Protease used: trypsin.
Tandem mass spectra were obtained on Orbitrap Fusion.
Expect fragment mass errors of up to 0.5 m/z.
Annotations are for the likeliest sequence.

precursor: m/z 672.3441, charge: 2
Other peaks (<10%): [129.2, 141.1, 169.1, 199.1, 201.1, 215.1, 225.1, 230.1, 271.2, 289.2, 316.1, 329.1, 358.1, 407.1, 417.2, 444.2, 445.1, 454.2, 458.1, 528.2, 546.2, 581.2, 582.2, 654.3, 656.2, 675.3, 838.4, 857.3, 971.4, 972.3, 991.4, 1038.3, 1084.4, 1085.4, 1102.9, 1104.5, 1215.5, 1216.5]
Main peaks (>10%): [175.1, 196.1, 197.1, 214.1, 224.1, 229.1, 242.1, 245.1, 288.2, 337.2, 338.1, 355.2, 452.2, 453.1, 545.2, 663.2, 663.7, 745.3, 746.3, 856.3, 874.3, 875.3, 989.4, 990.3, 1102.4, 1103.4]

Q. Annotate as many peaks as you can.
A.
m/z 175.1: y1 +R
m/z 288.2: y2 +I
m/z 417.2: y3 +E
m/z 545.2: y4 +Q
m/z 745.3: y6 +AE
m/z 874.3: y7 +E
m/z 989.4: y8 +D
m/z 1102.4: y9 +L
m/z 1215.5: y10 +L
m/z 242.1: b2 +QL
m/z 355.2: b3 +L
m/z 271.2: y2-17
m/z 528.2: y4-17
m/z 656.2: y5-18
m/z 856.3: y7-18
m/z 971.4: y8-18
m/z 972.3: y8-17
m/z 1084.4: y9-18
m/z 1085.4: y9-17
m/z 224.1: b2-18
m/z 337.2: b3-18
m/z 338.1: b3-17
m/z 452.2: b4-18
m/z 581.2: b5-18
m/z 1038.3: b9-18
m/z 214.1: a2
m/z 663.2: p-18(2+)
m/z 546.2: y4 isotope
m/z 746.3: y6 isotope
m/z 875.3: y7 isotope
m/z 990.3: y8 isotope
m/z 1216.5: y10 isotope

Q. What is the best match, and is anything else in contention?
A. QLLDEAEQEIR
Chance of being right: 99%